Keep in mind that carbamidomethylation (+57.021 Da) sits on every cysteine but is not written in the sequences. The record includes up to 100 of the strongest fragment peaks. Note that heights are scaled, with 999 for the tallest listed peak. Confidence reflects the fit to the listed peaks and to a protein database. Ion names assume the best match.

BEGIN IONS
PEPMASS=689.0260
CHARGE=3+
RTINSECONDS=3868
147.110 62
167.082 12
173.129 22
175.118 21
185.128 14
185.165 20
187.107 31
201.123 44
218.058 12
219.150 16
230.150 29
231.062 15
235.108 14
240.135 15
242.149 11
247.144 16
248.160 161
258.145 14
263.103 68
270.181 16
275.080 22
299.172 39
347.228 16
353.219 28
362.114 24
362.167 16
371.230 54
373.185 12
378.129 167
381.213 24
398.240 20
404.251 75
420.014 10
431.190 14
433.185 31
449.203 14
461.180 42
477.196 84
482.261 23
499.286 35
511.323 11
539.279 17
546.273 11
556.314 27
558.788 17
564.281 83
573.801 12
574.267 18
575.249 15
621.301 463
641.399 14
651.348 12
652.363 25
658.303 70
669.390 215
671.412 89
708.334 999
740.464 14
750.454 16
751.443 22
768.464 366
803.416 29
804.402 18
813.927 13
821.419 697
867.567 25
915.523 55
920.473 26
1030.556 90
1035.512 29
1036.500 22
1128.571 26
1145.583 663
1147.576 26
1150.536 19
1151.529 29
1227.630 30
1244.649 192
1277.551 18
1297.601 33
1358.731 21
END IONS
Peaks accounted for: 147.110 y1, 173.129 int LS-CO, 201.123 int LS, 218.058 int GC, 219.150 int VF-CO, 230.150 a2, 231.062 int DD, 235.108 int FD-CO, 240.135 b2-H2O, 242.149 int IQ, 247.144 int VF, 248.160 y2, 258.145 b2, 263.103 int FD, 270.181 int GLV, 275.080 int GCG, 299.172 int IQG, 347.228 y3, 353.219 b3-H2O, 362.114 int SGCG, 371.230 b3, 378.129 int FDD, 398.240 int QGLV, 404.251 y4, 477.196 int VFDD, 482.261 b4-NH3, 499.286 b4, 539.279 b5-NH3, 546.273 y5-H2O, 556.314 b5, 564.281 y5, 621.301 y6, 641.399 a6, 652.363 b6-NH3, 669.390 b6, 708.334 y7, 740.464 a7, 750.454 b7-H2O, 751.443 b7-NH3, 768.464 b7, 803.416 y8-H2O, 804.402 y8-NH3, 821.419 y8, 915.523 b8, 1030.556 b9, 1035.512 y10, 1145.583 b10, 1150.536 y11, 1227.630 b11-NH3, 1244.649 b11, 1297.601 y12
Rank 1: KEIQGLVFDDVLSGCGVTK
Confidence: confident
Formula: C90H149N23O30S; Share of listed intensity explained: 88%; Bonds covered: 17 of 18; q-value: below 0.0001; Protein: CFEM domain-containing protein (SMACR_08019, A0A8S8ZT60); Location: 903-921; Protein's organism: Sordaria macrospora; Measured neutral mass: 2064.056 Da; Order not shown by the fragments: K1-E2

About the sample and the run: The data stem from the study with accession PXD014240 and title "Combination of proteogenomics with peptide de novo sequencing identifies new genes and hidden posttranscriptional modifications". This sample is of Sordaria macrospora origin. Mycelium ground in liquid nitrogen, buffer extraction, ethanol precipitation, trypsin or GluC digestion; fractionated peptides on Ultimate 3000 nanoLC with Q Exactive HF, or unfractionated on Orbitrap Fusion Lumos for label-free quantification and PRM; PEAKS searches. Conditions of this sample: strain: R19027 (wild type); genotype: wild type; genome: PRJNA391581; material: mycelium; time: 7 days; medium: BMM liquid medium; method: trypsin digestion, pH 8. The protein sample was treated with trypsin for digestion.